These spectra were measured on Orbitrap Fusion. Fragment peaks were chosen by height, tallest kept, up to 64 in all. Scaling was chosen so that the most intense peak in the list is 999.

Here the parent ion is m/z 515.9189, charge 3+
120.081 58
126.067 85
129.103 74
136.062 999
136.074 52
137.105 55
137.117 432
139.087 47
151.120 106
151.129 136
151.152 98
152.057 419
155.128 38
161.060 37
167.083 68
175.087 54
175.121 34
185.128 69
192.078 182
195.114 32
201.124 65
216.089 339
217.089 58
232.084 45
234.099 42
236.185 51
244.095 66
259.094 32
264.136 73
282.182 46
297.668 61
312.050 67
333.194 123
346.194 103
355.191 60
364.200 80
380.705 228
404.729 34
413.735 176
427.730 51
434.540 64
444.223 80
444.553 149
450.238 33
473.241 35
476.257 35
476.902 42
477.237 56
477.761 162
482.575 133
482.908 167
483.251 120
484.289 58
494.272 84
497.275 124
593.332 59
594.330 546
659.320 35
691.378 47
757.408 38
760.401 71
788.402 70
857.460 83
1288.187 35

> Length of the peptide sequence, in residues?
Number of residues: 13.

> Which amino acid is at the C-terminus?
Arginine, i.e. R.

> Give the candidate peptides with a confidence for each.
VK(+8)EEPPS(ph)PPQSPR(+10)
Confidence: secure, 99%

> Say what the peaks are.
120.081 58 ?
126.067 85 ?
129.103 74 ?
136.062 999 ?
136.074 52 ?
137.105 55 ?
137.117 432 ?
139.087 47 ?
151.120 106 ?
151.129 136 ?
151.152 98 ?
152.057 419 ?
155.128 38 ?
161.060 37 ?
167.083 68 ?
175.087 54 ?
175.121 34 ?
185.128 69 y1
192.078 182 ?
195.114 32 ?
201.124 65 ?
216.089 339 ?
217.089 58 ?
232.084 45 ?
234.099 42 ?
236.185 51 b2
244.095 66 ?
259.094 32 ?
264.136 73 ?
282.182 46 y2
297.668 61 y5^2+
312.050 67 ?
333.194 123 ?
346.194 103 y6^2+
355.191 60 ?
364.200 80 ?
380.705 228 y7-98^2+
404.729 34 ?
413.735 176 ?
427.730 51 b8-98^2+
434.540 64 ?
444.223 80 ?
444.553 149 ?
450.238 33 ?
473.241 35 ?
476.257 35 b4-18
476.902 42 ?
477.237 56 ?
477.761 162 y9-98^2+
482.575 133 ?
482.908 167 ?
483.251 120 ?
484.289 58 ?
494.272 84 b4
497.275 124 y4
593.332 59 ?
594.330 546 y5
659.320 35 ?
691.378 47 y6
757.408 38 b7-98
760.401 71 y7-98
788.402 70 ?
857.460 83 y8-98
1288.187 35 ?

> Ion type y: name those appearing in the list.
y1, y2, y4, y5 and y6.